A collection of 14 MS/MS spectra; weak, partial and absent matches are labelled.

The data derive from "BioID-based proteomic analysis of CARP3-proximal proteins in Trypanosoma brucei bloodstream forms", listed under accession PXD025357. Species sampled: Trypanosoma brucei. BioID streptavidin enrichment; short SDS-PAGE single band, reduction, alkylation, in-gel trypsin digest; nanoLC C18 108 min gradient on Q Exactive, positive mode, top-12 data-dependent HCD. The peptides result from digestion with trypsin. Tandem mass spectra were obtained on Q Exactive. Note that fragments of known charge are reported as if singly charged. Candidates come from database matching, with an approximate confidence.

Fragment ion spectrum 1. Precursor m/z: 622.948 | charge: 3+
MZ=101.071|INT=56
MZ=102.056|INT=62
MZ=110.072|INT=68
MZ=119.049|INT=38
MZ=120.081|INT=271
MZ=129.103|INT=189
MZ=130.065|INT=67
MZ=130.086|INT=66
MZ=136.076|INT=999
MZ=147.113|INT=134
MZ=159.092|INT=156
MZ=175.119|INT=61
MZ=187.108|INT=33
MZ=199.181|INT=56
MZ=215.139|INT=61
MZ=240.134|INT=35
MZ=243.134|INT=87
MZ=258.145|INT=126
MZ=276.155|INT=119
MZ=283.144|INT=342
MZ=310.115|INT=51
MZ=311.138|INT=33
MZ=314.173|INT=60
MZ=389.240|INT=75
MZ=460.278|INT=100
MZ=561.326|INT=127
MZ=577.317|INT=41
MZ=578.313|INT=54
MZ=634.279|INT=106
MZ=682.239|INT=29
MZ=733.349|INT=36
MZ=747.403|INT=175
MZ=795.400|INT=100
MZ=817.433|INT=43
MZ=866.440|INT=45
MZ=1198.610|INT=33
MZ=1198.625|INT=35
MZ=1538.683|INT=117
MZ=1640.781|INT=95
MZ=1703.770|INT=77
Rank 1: YFS(fo)GHENEQWTAIEK - 65%; alternatively (fo)-YFSGHENEQWTAIEK - 20%
What each peak is under the best match: 101.071 (imm(Q)), 102.056 (imm(E)), 110.072 (imm(H)), 120.081 (imm(F)), 129.103 (y_1-H2O), 130.086 (y_1-NH3), 136.076 (imm(Y)), 147.113 (y_1), 159.092 (imm(W)), 215.139 (int IE-CO), 243.134 (int IE), 258.145 (y_2-H2O), 276.155 (y_2), 283.144 (a_2), 310.115 (int S(fo)GH), 311.138 (b_2), 314.173 (int AIE), 389.240 (y_3), 460.278 (y_4), 561.326 (y_5), 747.403 (y_6), 1538.683 (y_13-H2O), 1703.770 (y_14)

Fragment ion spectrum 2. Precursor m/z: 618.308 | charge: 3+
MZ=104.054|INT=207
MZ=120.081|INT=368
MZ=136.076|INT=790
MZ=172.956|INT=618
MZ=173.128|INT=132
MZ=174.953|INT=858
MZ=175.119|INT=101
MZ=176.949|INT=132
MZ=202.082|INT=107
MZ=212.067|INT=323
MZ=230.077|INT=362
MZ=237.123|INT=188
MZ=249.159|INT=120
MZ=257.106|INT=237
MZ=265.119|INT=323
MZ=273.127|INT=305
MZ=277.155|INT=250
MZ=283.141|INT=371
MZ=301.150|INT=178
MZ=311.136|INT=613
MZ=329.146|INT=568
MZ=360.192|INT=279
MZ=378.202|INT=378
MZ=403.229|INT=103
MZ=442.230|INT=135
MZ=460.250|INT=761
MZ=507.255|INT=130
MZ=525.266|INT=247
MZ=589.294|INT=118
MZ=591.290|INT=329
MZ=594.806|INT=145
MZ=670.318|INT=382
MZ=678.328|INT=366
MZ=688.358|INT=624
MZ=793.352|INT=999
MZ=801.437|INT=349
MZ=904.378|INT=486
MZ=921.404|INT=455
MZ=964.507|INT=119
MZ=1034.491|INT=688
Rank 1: (fo)-NSVLTYLLQDSMGGQAK - 65%; alternatively NS(fo)VLTYLLQDSMGGQAK - 25%
Organism: Trypanosoma brucei
What each peak is under the best match: 104.054 (imm(M)), 136.076 (imm(Y)), 202.082 (a_2), 212.067 (b_2-H2O), 230.077 (b_2), 237.123 (int TY-CO), 249.159 (int YL-CO), 265.119 (int TY), 277.155 (int YL), 301.150 (a_3), 311.136 (b_3-H2O), 329.146 (b_3), 360.192 (int LTY-H2O), 378.202 (int LTY), 403.229 (y_4), 442.230 (b_4), 460.250 (y_5), 525.266 (b_5-H2O), 591.290 (y_6), 678.328 (y_7), 793.352 (y_8), 904.378 (y_9-NH3), 921.404 (y_9), 1034.491 (y_10)

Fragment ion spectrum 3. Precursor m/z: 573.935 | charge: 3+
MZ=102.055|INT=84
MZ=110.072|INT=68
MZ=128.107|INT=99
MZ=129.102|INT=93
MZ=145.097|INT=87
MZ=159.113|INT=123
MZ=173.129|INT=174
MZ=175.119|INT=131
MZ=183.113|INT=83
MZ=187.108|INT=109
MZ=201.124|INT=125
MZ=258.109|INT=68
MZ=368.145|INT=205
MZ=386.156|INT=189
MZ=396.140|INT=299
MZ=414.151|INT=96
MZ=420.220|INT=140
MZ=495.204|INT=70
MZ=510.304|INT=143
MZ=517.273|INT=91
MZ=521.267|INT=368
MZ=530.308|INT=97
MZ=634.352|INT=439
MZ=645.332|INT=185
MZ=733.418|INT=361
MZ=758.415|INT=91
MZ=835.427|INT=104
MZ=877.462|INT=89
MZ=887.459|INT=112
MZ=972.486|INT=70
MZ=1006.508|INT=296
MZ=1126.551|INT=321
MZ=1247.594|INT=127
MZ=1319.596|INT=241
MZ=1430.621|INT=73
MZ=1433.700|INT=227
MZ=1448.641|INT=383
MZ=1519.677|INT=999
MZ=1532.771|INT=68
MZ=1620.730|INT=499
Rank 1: VTAEDTD(-h2o)EGFRPTSGR - 40%; alternatively VTAED(-h2o)TDEGFRPTSGR - 35%; alternatively VTAEDT(-h2o)DEGFRPTSGR - 15%
Organism: Trypanosoma brucei
What each peak is under the best match: 102.055 (imm(E)), 173.129 (a_2), 175.119 (y_1), 183.113 (b_2-H2O), 201.124 (b_2), 420.220 (y_4), 517.273 (y_5), 877.462 (y_8), 1006.508 (y_9), 1319.596 (y_12), 1430.621 (y_13-H2O), 1448.641 (y_13), 1519.677 (y_14), 1620.730 (y_15)

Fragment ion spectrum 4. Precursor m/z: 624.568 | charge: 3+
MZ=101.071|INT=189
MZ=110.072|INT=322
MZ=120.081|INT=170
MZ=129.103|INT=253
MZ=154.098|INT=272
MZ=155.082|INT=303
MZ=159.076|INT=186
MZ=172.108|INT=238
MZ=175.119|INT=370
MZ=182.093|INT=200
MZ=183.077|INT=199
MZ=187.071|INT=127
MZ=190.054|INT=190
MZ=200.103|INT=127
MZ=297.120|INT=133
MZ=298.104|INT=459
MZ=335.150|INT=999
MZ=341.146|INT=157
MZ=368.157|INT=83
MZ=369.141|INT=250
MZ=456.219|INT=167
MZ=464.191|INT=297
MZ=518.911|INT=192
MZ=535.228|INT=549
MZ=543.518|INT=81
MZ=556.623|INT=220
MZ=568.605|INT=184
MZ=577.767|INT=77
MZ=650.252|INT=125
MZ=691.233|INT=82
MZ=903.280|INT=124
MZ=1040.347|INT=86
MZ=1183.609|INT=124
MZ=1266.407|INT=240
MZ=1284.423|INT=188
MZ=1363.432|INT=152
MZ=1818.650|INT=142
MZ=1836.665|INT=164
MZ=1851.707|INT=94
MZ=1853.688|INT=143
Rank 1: QADAANNFHDNDAEC(cam)R with an aluminium ion in place of three protons (+23.958 Da); the site is not settled - 90%
Organism: Trypanosoma brucei
What each peak is: 101.071 (a_1), 110.072 (imm(H)), 120.081 (imm(F)), 159.076 (int AD-CO), 172.108 (a_2), 175.119 (y_1), 182.093 (b_2-H2O), 183.077 (b_2-NH3), 187.071 (int AD), 200.103 (b_2), 297.120 (b_3-H2O), 298.104 (b_3-NH3), 335.150 (y_2), 368.157 (b_4-H2O), 369.141 (b_4-NH3), 464.191 (y_3), 535.228 (y_4), 650.252 (y_5), 903.280 (y_7), 1040.347 (y_8), 1284.423 (y_10-NH3)

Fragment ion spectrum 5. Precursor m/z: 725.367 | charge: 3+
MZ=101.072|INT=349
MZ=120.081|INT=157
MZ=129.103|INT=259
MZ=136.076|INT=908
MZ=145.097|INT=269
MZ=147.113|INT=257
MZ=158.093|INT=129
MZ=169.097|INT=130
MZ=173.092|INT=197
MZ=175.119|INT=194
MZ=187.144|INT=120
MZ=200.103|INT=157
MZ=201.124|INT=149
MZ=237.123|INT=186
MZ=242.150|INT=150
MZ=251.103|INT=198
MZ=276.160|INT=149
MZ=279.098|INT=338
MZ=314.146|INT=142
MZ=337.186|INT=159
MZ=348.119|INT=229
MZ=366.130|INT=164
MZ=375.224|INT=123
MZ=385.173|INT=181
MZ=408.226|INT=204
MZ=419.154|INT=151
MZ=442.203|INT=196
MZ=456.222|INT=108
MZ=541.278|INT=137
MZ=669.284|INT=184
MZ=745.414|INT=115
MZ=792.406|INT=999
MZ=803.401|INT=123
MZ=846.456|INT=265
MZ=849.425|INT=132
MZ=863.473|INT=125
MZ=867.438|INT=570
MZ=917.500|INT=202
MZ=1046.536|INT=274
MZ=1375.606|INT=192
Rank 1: NAQQVM(ox)LQAQEATQ(deam)QLVEK - 55%; alternatively NAQQVM(ox)LQAQEATQQ(deam)LVEK - 40%
Organism: Trypanosoma brucei
What each peak is under the best match: 101.072 (imm(Q)), 129.103 (y_1-H2O), 147.113 (y_1), 158.093 (a_2), 276.160 (y_2), 314.146 (b_3), 375.224 (y_3), 442.203 (b_4), 541.278 (b_5), 745.414 (y_6), 846.456 (y_7), 917.500 (y_8), 1046.536 (y_9)

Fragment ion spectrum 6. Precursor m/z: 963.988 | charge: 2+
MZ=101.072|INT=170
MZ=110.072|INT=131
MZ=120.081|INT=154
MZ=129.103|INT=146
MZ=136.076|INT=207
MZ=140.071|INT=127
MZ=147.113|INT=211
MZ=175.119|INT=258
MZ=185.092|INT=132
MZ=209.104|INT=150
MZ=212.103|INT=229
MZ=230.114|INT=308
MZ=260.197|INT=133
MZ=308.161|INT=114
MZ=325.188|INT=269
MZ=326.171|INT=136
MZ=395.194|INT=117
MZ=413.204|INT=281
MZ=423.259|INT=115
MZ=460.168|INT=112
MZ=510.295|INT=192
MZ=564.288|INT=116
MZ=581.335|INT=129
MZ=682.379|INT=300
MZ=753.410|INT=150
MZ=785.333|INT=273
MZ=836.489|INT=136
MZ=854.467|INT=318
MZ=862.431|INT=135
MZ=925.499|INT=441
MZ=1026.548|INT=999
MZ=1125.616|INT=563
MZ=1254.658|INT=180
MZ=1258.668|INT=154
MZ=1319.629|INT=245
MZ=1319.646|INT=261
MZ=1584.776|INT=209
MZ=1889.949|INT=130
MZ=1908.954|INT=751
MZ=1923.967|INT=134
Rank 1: QTLSS(fo)QEVTATATASYLK - 85%
Organism: Trypanosoma brucei
What each peak is: 101.072 (a_1), 129.103 (y_1-H2O), 136.076 (imm(Y)), 147.113 (y_1), 212.103 (b_2-H2O), 230.114 (b_2), 260.197 (y_2), 325.188 (b_3-H2O), 326.171 (b_3-NH3), 413.204 (b_4-NH3), 423.259 (y_3), 460.168 (int SS(fo)QE), 510.295 (y_4), 581.335 (y_5), 682.379 (y_6), 753.410 (y_7), 785.333 (b_7-NH3), 854.467 (y_8), 925.499 (y_9), 1026.548 (y_10), 1125.616 (y_11), 1254.658 (y_12), 1584.776 (y_15)

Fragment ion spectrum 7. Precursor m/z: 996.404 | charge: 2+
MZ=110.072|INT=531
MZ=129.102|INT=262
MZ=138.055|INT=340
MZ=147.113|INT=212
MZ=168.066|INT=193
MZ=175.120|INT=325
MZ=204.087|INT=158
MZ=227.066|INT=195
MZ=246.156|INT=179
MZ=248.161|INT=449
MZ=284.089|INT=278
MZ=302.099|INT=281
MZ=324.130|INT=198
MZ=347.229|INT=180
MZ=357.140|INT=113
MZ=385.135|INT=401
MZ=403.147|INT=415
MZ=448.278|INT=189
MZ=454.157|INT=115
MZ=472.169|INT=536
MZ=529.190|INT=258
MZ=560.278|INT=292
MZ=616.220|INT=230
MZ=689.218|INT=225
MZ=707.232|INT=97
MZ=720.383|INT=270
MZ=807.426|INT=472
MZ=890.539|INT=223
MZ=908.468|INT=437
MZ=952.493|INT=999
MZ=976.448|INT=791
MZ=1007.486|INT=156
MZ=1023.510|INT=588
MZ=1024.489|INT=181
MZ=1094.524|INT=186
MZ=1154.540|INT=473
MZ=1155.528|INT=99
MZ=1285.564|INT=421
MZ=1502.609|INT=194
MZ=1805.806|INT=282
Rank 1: (fo)-ESGTSGC(cam)MMDTSGTNTVTK - 75%; alternatively ES(fo)GTSGC(cam)MMDTSGTNTVTK - 10%
Organism: Trypanosoma brucei
What each peak is under the best match: 129.102 (y_1-H2O), 147.113 (y_1), 227.066 (b_2-H2O), 248.161 (y_2), 284.089 (b_3-H2O), 302.099 (b_3), 347.229 (y_3), 385.135 (b_4-H2O), 403.147 (b_4), 448.278 (y_4), 472.169 (b_5-H2O), 529.190 (b_6-H2O), 689.218 (b_7-H2O), 707.232 (b_7), 720.383 (y_7), 807.426 (y_8), 908.468 (y_9), 1023.510 (y_10), 1154.540 (y_11), 1285.564 (y_12)

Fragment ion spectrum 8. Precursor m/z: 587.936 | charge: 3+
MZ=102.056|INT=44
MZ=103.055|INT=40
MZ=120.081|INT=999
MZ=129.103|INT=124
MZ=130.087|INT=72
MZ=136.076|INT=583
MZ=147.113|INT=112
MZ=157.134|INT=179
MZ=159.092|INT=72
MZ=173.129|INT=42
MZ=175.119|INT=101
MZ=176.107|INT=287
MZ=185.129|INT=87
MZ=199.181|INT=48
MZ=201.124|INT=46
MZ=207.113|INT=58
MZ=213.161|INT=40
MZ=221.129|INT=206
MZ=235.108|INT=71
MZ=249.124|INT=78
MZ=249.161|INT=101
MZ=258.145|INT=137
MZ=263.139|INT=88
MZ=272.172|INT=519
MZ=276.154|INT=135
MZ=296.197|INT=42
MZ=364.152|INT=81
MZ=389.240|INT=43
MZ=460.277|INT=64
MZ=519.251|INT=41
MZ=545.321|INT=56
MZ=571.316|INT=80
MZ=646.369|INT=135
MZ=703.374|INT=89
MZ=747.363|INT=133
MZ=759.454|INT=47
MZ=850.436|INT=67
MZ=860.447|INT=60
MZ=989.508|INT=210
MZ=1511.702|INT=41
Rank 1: none found

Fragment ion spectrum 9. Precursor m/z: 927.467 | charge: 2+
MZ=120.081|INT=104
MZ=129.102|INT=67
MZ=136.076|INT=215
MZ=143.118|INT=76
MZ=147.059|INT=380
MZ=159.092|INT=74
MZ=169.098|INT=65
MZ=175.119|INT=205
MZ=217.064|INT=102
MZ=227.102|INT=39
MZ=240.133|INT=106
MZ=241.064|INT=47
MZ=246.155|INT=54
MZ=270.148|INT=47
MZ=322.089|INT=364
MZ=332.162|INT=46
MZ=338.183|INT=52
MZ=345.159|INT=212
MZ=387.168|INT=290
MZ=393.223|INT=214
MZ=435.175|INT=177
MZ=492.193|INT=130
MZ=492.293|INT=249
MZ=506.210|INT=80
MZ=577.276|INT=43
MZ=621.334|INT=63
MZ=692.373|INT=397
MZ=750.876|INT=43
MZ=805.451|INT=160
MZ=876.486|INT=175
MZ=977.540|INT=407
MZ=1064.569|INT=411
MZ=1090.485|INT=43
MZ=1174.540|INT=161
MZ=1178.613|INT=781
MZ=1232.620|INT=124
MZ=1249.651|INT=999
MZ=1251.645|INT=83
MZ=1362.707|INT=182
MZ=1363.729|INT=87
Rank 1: AVC(pam)M(ox)IANSTAIAEVFAR - 70%
What each peak is: 120.081 (imm(F)), 143.118 (a_2), 175.119 (y_1), 246.155 (y_2), 322.089 (int C(pam)M(ox)), 332.162 (int M(ox)IA), 345.159 (b_3), 393.223 (y_3), 435.175 (int C(pam)M(ox)I), 492.193 (b_4), 492.293 (y_4), 506.210 (int C(pam)M(ox)IA), 621.334 (y_5), 692.373 (y_6), 805.451 (y_7), 876.486 (y_8), 977.540 (y_9), 1064.569 (y_10), 1178.613 (y_11), 1232.620 (y_12-NH3), 1249.651 (y_12)

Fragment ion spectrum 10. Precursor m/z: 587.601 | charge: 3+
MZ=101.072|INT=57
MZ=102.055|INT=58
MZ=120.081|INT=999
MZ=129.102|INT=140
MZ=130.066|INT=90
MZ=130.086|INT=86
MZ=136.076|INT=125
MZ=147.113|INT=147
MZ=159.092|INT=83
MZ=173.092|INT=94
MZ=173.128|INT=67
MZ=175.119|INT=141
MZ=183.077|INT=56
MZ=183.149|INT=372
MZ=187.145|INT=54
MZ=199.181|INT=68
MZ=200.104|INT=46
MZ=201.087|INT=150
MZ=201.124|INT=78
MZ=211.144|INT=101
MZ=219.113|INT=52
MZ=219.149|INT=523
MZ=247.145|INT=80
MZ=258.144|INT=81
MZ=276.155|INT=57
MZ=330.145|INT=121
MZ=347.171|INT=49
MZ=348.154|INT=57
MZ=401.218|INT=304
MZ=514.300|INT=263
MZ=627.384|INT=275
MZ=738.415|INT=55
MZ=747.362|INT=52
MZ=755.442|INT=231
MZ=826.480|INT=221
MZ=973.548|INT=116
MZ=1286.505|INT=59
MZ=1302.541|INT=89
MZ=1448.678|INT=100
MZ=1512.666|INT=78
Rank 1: FVPISGWQGDNM(ox)IEK and an aluminium ion in place of three protons (+23.958 Da), position not fixed by the fragments - 35%; alternatively FVPISGW(ox)QGDNMIEK with an aluminium ion in place of three protons (+23.958 Da); the site is not settled - 5%
What each peak is under the best match: 101.072 (imm(Q)), 102.055 (imm(E)), 120.081 (imm(F)), 129.102 (y_1-H2O), 130.066 (y_2-NH3 2+), 130.086 (y_1-NH3), 147.113 (y_1), 159.092 (imm(W)), 219.149 (a_2), 247.145 (b_2), 258.144 (y_2-H2O), 276.155 (y_2), 1286.505 (y_11-H2O)

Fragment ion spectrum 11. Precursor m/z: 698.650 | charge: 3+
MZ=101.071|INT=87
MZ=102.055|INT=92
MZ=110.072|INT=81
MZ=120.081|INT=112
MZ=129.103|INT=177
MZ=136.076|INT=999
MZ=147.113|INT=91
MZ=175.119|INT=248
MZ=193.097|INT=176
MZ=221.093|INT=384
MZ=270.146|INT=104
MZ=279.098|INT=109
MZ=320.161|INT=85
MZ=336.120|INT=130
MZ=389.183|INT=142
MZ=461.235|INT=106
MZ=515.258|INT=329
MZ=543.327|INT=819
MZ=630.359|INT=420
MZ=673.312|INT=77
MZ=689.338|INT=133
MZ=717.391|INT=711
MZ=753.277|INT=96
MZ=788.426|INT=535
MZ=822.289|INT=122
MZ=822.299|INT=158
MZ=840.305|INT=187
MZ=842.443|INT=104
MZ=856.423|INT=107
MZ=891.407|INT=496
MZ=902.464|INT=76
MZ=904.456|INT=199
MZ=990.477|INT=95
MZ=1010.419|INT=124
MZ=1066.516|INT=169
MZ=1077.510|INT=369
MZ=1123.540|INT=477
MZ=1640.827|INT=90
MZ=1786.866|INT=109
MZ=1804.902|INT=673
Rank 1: QAGD(-h2o)DGTGSSLGYDASSPASLR - 15%; alternatively QAGDD(-h2o)GTGSSLGYDASSPASLR - 15%; alternatively QAGDDGT(-h2o)GSSLGYDASSPASLR - 5%
What each peak is under the best match: 101.071 (a_1), 136.076 (imm(Y)), 175.119 (y_1), 193.097 (int GY-CO), 221.093 (int GY), 279.098 (int YD), 336.120 (int GYD), 543.327 (y_5), 630.359 (y_6), 717.391 (y_7), 753.277 (b_9-H2O), 788.426 (y_8), 1010.419 (b_12-H2O), 1066.516 (y_10), 1123.540 (y_11)

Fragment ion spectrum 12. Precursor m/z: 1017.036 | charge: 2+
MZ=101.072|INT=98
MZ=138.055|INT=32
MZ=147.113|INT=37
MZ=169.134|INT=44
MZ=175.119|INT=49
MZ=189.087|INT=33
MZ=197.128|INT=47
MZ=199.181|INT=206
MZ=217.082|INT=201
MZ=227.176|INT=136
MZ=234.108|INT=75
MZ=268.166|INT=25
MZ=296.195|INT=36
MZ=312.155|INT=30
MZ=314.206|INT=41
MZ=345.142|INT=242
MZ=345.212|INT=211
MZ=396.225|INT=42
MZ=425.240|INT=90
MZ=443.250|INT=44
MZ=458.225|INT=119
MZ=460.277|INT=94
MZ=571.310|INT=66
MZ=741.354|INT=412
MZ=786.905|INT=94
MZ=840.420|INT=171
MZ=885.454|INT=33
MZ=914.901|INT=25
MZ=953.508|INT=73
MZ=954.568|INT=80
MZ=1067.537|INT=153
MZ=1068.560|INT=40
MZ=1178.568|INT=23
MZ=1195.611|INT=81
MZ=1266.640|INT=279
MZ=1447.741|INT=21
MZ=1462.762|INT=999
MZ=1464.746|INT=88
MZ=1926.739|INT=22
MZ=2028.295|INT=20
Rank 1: LISEQPVAQNLVGD(-h2o)NQPTK - 80%
What each peak is: 101.072 (imm(Q)), 147.113 (y_1), 169.134 (int PV-CO), 189.087 (int SE-CO), 197.128 (int PV), 199.181 (a_2), 217.082 (int SE), 227.176 (b_2), 268.166 (int PVA), 296.195 (b_3-H2O), 314.206 (b_3), 345.142 (int SEQ), 345.212 (y_3), 396.225 (int QPVA), 425.240 (b_4-H2O), 443.250 (b_4), 458.225 (int ISEQ), 571.310 (b_5), 741.354 (y_7), 786.905 (y_15-H2O 2+), 840.420 (y_8), 953.508 (y_9), 1067.537 (y_10), 1178.568 (y_11-NH3), 1195.611 (y_11), 1266.640 (y_12), 1462.762 (y_14)

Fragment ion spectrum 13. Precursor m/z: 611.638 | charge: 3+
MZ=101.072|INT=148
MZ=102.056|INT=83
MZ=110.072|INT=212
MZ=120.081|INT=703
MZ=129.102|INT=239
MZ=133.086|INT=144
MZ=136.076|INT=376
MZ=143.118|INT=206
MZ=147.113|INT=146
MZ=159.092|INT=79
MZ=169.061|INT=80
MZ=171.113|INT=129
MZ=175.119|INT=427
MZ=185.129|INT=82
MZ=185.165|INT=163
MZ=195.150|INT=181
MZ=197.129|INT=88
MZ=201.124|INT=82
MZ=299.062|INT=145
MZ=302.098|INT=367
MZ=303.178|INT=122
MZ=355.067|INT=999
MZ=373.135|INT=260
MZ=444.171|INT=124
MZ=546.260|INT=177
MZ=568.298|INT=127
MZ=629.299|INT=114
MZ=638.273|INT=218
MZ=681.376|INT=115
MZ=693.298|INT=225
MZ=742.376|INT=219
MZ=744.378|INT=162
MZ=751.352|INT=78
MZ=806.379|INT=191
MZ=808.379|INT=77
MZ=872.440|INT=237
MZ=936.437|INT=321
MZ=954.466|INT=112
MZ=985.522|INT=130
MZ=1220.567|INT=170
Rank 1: (fo)-TGDAAQIVIGAGINM(ox)AMR - 30%; alternatively (fo)-TGDAAQIVIGAGINMAM(ox)R - 10%
What each peak is under the best match: 101.072 (imm(Q)), 102.056 (a_1), 169.061 (b_2-H2O), 175.119 (y_1), 302.098 (b_3), 373.135 (b_4), 444.171 (b_5), 638.273 (y_5), 744.378 (y_7-CH4SO), 751.352 (y_6), 808.379 (y_7), 872.440 (y_9-CH4SO), 936.437 (y_9), 985.522 (y_10-CH4SO)

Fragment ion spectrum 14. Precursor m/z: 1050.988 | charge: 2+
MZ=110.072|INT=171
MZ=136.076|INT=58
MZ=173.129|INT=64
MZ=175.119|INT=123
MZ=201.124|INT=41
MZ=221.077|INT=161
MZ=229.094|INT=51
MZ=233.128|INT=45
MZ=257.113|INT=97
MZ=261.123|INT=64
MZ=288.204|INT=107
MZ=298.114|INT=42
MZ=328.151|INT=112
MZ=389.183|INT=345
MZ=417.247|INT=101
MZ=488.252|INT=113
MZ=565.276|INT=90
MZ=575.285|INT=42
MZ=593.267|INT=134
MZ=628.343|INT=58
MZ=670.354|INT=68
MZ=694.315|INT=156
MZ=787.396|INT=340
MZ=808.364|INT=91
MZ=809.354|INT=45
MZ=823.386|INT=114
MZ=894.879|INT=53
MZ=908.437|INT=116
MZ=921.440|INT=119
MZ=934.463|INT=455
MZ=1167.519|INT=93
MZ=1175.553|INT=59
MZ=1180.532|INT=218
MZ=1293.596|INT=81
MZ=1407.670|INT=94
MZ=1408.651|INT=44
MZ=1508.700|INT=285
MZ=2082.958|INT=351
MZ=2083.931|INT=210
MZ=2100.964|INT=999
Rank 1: (fo)-EVAAGHTNIMDFPSADEIR - 85%
Organism: Trypanosoma brucei
What each peak is: 110.072 (imm(H)), 175.119 (y_1), 257.113 (b_2), 288.204 (y_2), 328.151 (b_3), 417.247 (y_3), 565.276 (a_6), 593.267 (b_6), 694.315 (b_7), 787.396 (y_7), 808.364 (b_8), 823.386 (y_14 2+), 921.440 (b_9), 934.463 (y_8), 1167.519 (b_11), 1180.532 (y_10), 1293.596 (y_11), 1407.670 (y_12), 1508.700 (y_13), 2100.964 (precursor)